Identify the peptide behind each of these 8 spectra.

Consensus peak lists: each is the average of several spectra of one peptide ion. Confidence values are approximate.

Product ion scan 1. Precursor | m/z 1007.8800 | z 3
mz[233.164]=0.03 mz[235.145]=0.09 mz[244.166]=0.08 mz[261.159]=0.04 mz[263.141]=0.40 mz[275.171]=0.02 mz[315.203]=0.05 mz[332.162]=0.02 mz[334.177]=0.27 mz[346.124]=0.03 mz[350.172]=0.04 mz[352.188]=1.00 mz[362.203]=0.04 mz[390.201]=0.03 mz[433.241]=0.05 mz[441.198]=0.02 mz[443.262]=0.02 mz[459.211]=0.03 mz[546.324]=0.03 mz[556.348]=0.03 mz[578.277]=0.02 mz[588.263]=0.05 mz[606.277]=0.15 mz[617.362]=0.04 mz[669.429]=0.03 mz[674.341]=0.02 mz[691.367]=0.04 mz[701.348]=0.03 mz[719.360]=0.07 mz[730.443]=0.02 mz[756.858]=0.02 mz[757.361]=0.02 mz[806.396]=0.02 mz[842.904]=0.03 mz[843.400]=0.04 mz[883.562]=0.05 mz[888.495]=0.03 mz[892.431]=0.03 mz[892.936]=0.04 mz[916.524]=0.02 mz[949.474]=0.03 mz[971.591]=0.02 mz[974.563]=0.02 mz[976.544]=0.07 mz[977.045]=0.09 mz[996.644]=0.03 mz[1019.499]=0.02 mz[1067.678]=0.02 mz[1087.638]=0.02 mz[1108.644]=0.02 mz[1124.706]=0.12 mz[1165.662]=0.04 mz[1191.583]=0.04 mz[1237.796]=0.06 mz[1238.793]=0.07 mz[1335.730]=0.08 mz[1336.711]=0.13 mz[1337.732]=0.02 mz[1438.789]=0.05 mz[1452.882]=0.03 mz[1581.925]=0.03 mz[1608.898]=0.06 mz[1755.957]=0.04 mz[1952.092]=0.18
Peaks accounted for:
y_2 244.17
y_3 315.20
y_4 443.26
y_5 556.35
y_6 669.43
y_8 883.56
y_9 996.64
y_10 1067.68
y_11 1124.71
y_12 1237.80
b_12 1191.58
b_16 2+ 843.40
b_17 2+ 892.94
b_18 2+ 949.47
y_12 isotope 1238.79
Proposed sequence: TAPDGEHGVN(+0.98)LVHLEDVIGAITLLLQAPK
ID confidence: high
PTMs: deamidation on N10; Chemical formula: C135H221N35O43; Monoisotopic mass: 3020.6183 Da; Intensity explained: 17%; Organism: Escherichia coli

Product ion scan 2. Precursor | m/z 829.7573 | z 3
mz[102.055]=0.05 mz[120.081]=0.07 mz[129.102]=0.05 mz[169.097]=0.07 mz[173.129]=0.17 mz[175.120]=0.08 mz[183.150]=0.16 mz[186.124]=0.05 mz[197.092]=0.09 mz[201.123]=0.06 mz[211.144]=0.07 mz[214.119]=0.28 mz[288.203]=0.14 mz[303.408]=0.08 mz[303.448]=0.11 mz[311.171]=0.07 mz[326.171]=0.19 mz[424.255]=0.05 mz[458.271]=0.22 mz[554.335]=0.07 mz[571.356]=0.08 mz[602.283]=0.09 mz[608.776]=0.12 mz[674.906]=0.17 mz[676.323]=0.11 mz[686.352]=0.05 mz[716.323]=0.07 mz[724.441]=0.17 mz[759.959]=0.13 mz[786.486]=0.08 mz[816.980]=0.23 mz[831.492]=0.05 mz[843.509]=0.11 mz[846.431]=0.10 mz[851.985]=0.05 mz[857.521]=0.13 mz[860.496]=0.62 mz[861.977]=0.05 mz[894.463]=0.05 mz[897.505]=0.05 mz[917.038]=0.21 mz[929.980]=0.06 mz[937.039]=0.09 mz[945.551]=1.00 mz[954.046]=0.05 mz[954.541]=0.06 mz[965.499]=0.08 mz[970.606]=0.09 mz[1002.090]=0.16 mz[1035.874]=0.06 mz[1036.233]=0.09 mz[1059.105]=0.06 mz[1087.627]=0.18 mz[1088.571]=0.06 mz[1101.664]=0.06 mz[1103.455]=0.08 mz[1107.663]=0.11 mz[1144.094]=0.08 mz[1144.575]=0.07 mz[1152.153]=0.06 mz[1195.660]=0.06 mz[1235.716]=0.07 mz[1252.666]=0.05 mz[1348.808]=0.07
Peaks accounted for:
y_1 175.12
y_2 288.20
y_6 676.32
y_8 846.43
y_16 2+ 894.46
y_17 2+ 929.98
y_18 2+ 965.50
b_2 201.12
y_5-NH3 602.28
a_2 173.13
immonium E 102.06
Proposed sequence: TVDELAATIDKELNQGIGDTDIR
ID confidence: high
PTMs: none; Chemical formula: C104H175N29O41; Monoisotopic mass: 2486.2500 Da; Intensity explained: 13%

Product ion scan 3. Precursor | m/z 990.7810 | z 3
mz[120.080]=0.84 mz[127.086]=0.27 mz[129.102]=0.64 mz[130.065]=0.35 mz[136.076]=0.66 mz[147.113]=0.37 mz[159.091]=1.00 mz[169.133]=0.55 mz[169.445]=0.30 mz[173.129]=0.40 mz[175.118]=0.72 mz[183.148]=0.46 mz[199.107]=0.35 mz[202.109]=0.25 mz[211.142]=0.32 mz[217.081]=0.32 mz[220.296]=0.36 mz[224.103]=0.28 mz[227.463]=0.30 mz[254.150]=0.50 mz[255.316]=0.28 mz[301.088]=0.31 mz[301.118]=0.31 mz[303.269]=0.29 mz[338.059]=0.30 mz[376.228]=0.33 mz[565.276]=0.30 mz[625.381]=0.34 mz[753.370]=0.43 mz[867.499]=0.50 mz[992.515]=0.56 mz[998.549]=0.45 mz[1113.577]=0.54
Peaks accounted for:
y_1 175.12
y_5 625.38
y_7 867.50
y_8 998.55
y_9 1113.58
b_2 217.08
y_4-NH3 2+ 254.15
int(PT) 199.11
immonium F 120.08
immonium Y 136.08
immonium W 159.09
Proposed sequence: TDGSPTYN(+0.98)FC(+57.02)VVVDDWDMEITHVIR
ID confidence: high
PTMs: deamidation on N8 and carbamidomethylation on C10; Chemical formula: C130H192N32O44S2; Monoisotopic mass: 2969.3212 Da; Intensity explained: 44%; Organism: Escherichia coli

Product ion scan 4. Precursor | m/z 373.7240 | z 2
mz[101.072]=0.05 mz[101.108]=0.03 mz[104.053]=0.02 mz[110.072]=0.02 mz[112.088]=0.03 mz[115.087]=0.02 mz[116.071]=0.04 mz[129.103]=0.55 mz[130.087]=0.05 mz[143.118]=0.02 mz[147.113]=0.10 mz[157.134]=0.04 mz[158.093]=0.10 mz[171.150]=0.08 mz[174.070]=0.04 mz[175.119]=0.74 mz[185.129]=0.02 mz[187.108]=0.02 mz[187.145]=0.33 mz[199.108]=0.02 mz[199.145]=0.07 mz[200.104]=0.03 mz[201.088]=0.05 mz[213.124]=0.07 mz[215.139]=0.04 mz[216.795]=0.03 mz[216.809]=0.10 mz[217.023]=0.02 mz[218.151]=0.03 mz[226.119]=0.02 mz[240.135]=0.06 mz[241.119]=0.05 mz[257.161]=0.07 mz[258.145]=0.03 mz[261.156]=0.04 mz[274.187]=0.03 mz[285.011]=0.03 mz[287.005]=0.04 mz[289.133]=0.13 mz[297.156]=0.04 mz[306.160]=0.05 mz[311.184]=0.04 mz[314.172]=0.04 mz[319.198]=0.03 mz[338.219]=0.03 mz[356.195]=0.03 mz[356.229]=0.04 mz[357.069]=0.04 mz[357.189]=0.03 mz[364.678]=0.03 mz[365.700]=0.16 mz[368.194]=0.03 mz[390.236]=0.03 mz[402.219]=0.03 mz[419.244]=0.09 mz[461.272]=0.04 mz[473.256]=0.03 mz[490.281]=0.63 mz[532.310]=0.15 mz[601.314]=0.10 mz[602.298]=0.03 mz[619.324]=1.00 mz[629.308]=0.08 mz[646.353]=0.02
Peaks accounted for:
y_1 147.11
y_2 218.15
y_3 319.20
y_4 390.24
y_5 461.27
y_6 532.31
b_2 215.14
y_1-H2O 129.10
y_1-NH3 130.09
y_4-NH3 2+ 187.11
y_6-NH3 2+ 258.15
a_2 187.15
immonium K 101.11
Proposed sequence: TLAAATAK
ID confidence: high
PTMs: none; Chemical formula: C32H59N9O11; Monoisotopic mass: 745.4334 Da; Intensity explained: 23%; Organism: Escherichia coli

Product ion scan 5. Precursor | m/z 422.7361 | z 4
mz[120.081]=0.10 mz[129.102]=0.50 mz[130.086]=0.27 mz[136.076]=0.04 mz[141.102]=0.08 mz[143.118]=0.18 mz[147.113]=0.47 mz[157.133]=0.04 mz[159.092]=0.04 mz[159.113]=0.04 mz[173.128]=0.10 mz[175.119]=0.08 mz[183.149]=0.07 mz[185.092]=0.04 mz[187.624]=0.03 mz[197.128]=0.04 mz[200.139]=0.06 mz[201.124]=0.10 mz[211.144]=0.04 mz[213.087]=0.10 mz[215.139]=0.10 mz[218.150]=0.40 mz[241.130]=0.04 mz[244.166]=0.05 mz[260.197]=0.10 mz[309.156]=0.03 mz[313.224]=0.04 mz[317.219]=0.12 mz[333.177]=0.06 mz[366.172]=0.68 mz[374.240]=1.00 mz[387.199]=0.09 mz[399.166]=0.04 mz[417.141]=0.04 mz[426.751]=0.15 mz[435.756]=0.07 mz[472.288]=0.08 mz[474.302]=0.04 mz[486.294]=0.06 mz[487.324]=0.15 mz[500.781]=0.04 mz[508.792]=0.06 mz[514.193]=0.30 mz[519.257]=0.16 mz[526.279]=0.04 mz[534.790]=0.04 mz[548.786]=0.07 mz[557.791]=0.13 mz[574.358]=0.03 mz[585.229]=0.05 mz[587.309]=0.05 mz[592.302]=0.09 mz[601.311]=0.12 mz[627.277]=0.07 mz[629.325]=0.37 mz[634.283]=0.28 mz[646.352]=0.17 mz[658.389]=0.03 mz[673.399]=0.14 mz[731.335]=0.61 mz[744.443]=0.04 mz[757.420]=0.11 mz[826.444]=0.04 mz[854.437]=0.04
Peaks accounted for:
y_1 147.11
y_2 260.20
y_3 317.22
y_3 2+ 159.11
y_4 374.24
y_4 2+ 187.62
y_5 487.32
y_5 2+ 244.17
y_6 574.36
b_3 387.20
b_5 629.33
b_6 757.42
b_7 2+ 435.76
b_9 2+ 557.79
b_10 2+ 601.31
y_1-H2O 129.10
y_1-NH3 130.09
b_2-NH3 241.13
b_7-H2O 2+ 426.75
b_9-H2O 2+ 548.79
b_10-H2O 2+ 592.30
int(SL-CO) 173.13
int(SL) 201.12
Proposed sequence: TRELEKLEN(+0.98)SLGGIK
ID confidence: very high
PTMs: deamidation on N9; Chemical formula: C72H126N20O26; Monoisotopic mass: 1686.9152 Da; Intensity explained: 48%; Organism: Escherichia coli

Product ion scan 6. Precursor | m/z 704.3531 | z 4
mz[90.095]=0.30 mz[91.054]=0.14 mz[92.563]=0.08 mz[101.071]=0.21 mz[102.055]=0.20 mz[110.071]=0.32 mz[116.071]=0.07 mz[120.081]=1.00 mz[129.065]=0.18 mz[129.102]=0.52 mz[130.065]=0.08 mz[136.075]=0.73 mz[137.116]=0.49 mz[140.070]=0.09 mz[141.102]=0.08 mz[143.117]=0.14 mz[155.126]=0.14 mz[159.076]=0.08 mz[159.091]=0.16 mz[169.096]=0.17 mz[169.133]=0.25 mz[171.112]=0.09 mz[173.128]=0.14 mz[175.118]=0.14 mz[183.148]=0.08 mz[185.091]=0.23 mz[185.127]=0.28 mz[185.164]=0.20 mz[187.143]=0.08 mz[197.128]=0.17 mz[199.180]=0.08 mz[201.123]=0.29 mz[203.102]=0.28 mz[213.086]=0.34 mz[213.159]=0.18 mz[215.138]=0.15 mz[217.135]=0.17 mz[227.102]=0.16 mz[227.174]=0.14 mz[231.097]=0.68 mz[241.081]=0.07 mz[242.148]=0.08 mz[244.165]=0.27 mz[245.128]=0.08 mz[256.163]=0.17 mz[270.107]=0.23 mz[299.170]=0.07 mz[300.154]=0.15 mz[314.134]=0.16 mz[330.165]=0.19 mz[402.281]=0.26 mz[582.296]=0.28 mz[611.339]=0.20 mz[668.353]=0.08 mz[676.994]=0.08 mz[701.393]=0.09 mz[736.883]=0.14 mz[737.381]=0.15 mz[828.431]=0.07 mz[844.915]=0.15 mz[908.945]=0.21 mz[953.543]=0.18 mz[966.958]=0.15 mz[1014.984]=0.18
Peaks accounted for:
y_1 175.12
y_3 402.28
y_6 701.39
y_11 2+ 668.35
y_12 2+ 736.88
y_14 2+ 844.92
y_16 2+ 908.95
y_18 2+ 1014.98
y_18 3+ 676.99
b_2 231.10
y_8-NH3 953.54
b_2-H2O 213.09
b_3-H2O 314.13
a_2 203.10
int(PDG) 270.11
int(TEV) 330.17
immonium E 102.06
immonium H 110.07
immonium Y 136.08
y_12 2+ isotope 737.38
Proposed sequence: TETEVLLPDGASEHDYSLRPSDVKR
ID confidence: high
PTMs: none; Chemical formula: C120H192N34O44; Monoisotopic mass: 2813.3832 Da; Intensity explained: 37%; Organism: Escherichia coli

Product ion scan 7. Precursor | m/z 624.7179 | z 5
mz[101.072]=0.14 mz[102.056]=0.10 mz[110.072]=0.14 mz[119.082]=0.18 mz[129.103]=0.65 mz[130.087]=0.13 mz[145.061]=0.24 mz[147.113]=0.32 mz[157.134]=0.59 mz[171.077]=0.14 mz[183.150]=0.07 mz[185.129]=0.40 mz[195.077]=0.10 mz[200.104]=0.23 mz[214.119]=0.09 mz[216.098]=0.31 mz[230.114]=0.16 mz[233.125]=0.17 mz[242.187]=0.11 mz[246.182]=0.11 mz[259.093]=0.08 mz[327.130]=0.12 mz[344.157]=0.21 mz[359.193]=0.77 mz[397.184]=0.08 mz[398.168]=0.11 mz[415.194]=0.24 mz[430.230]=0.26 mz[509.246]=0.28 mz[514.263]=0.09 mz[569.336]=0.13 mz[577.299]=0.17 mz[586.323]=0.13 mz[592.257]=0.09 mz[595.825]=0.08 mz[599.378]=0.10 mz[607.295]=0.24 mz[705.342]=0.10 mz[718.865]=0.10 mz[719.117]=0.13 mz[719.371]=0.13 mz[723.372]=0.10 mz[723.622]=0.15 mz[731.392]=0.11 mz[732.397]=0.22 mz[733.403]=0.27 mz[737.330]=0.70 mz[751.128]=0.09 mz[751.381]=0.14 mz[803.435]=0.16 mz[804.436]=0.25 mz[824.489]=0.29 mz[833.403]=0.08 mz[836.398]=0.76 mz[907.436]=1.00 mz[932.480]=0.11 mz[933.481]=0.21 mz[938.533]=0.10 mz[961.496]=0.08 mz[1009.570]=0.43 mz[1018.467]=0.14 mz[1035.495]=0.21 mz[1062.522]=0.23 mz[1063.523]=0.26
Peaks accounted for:
y_1 147.11
y_5 592.26
y_6 705.34
y_7 833.40
y_8 961.50
y_10 2+ 586.32
y_12 2+ 719.37
b_2 230.11
y_1-H2O 129.10
y_1-NH3 130.09
immonium Q 101.07
immonium E 102.06
immonium H 110.07
Proposed sequence: TQENEIKRPTQDLEHEPIKQLDNSEK
ID confidence: high
PTMs: none; Chemical formula: C131H215N39O49; Monoisotopic mass: 3118.5531 Da; Intensity explained: 16%

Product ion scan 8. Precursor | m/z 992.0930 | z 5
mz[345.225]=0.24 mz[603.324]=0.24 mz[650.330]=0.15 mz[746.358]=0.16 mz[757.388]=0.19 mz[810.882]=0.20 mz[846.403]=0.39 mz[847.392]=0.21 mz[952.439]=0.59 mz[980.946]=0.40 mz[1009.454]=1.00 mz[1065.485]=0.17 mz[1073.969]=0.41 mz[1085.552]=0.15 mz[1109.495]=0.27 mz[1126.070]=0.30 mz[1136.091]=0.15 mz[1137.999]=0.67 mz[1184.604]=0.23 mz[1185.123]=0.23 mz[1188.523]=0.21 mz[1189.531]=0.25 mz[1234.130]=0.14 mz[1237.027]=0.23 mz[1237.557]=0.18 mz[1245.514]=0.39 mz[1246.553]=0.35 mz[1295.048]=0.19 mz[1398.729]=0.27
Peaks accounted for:
y_3 345.23
y_11 2+ 603.32
y_14 2+ 746.36
y_15 2+ 810.88
y_16 2+ 846.40
y_18 2+ 952.44
y_19 2+ 980.95
y_20 2+ 1009.45
y_21 2+ 1073.97
y_22 2+ 1109.50
y_23 2+ 1138.00
y_24 2+ 1188.52
y_25 2+ 1245.51
y_26 2+ 1295.05
b_12 2+ 650.33
b_13 1398.73
b_23 2+ 1184.60
b_24 2+ 1234.13
y_21-NH3 2+ 1065.49
y_25-NH3 2+ 1237.03
b_22-H2O 2+ 1126.07
b_23 2+ isotope 1185.12
Proposed sequence: TGTVINDKGWQVVKPGTVATDTVVNTGAEGGPDAENGDTGQFVRGDAVR
ID confidence: high
PTMs: none; Chemical formula: C210H335N63O76; Monoisotopic mass: 4955.4286 Da; Intensity explained: 83%; Organism: Escherichia coli

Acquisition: The sample was prepared from Escherichia coli. These are HCD spectra.